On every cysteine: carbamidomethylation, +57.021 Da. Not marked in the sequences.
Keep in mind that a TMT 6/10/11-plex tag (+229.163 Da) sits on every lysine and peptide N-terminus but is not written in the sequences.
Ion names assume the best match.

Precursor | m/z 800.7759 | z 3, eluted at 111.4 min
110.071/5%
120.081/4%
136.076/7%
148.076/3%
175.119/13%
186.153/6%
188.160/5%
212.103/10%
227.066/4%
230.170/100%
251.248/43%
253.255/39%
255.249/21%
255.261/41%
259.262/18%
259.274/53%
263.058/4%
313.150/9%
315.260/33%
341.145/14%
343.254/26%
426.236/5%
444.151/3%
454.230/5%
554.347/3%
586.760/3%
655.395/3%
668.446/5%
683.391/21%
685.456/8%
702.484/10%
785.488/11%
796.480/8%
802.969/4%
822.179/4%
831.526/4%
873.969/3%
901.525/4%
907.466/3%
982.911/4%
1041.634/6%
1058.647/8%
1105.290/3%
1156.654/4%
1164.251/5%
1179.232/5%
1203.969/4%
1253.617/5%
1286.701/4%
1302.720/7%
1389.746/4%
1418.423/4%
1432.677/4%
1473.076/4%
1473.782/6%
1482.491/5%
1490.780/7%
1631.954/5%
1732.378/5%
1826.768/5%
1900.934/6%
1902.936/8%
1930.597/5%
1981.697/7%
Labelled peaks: 175.119 -> y1+ +R; 702.484 -> y4+ +GLK; 831.526 -> y5+ +E; 1058.647 -> y7+ +QV; 1302.720 -> y9+ +ED; 1389.746 -> y10+ +S; 1490.780 -> y11+ +T; 343.254 -> b1+ +L; 554.347 -> b4+ +PGG; 683.391 -> b5+ +E; 796.480 -> b6+ +L; 685.456 -> y4-NH3+; 1041.634 -> y7-NH3+; 1156.654 -> y8-NH3+; 1473.782 -> y11-NH3+; 315.260 -> a1+; 655.395 -> a5+; 212.103 -> internal PGG; 341.145 -> internal PGGE; 454.230 -> internal PGGEL; 230.170 -> whole tag
Assignment: LPGGELNTSEDQVEGLKR
Confidence: 0.99
Mods: only the fixed ones; Formula: C97[13C]8H176N26[15N]2O35; Calculated monoisotopic mass: 2399.3062 Da; Mass error: -0.1 ppm; Share of listed intensity explained: 43%; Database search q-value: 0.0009; Protein match: Cleavage and polyadenylation specificity factor subunit 5 (MGAL_10B010770, A0A8B6C639); Location: 108-125; Organism: Mytilus galloprovincialis; Observed mass: 2399.306 Da; Order not shown by the fragments: P2-G4, E10-D11, Q12-V13, G15-K17

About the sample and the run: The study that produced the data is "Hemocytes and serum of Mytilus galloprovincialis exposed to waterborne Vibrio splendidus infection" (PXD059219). The sample under study is from Mytilus galloprovincialis. Proteins were proteolysed with trypsin. Data were collected on LTQ Orbitrap Elite.